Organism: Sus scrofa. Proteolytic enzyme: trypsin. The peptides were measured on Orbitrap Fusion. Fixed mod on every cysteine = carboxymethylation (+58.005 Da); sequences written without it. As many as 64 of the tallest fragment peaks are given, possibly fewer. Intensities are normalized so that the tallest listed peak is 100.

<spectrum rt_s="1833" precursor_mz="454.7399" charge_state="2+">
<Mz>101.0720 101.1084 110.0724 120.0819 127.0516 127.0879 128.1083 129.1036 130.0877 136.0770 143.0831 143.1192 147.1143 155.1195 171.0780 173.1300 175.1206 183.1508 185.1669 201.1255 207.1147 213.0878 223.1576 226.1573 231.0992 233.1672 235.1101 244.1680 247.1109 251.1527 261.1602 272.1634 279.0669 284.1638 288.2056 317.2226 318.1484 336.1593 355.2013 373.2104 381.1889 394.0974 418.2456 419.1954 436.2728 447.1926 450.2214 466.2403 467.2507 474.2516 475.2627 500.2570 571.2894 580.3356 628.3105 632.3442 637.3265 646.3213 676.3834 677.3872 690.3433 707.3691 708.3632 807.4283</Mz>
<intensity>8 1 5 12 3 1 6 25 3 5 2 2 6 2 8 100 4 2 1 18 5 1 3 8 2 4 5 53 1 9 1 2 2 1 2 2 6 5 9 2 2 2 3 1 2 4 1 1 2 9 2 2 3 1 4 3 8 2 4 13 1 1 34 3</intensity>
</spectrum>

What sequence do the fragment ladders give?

With a charge of 2+, the precursor at m/z 454.7399 amounts to 907.465 Da as a neutral molecule.

y series, reading in from the C-terminus, initial value water plus a proton (19.018):
y1 147.1143: +128.0965 = K
y2 244.1680: +97.0537 = P
y3 373.2104: +129.0424 = E
y5 637.3265: +264.1161 = a gap, perhaps T + Y
y6 708.3632: +71.0367 = A
y7 807.4283: +99.0651 = V
Remainder from the last y ion to MH+: 101.04 = T

b series (read from the N-terminus; start 1.007, a proton):
b2 201.1255: +200.1182 = a gap, perhaps L/I + S, or T + V
b3 272.1634: +71.0379 = A

So far the sequence reads TVA[gap 264.1161]EPK, with masses in place of the unread parts.

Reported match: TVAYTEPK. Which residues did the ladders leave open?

264.1161 Da is YT, whose residues add up to 264.111.
Its calculated mass is 907.465 Da, and the precursor gives 907.465.

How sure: 99%
Fragment annotation: {"101.1084": "imm. K", "129.1036": "y1-H2O", "130.0877": "y1-NH3", "136.0770": "imm. Y", "147.1143": "y1", "173.1300": "a2", "201.1255": "b2", "207.1147": "int AY-CO", "213.0878": "int TE-H2O", "226.1573": "y2-H2O", "231.0992": "int TE", "235.1101": "int AY", "244.1680": "y2", "272.1634": "b3", "318.1484": "int AYT-H2O", "336.1593": "int AYT", "355.2013": "y3-H2O", "373.2104": "y3", "637.3265": "y5", "708.3632": "y6", "807.4283": "y7"}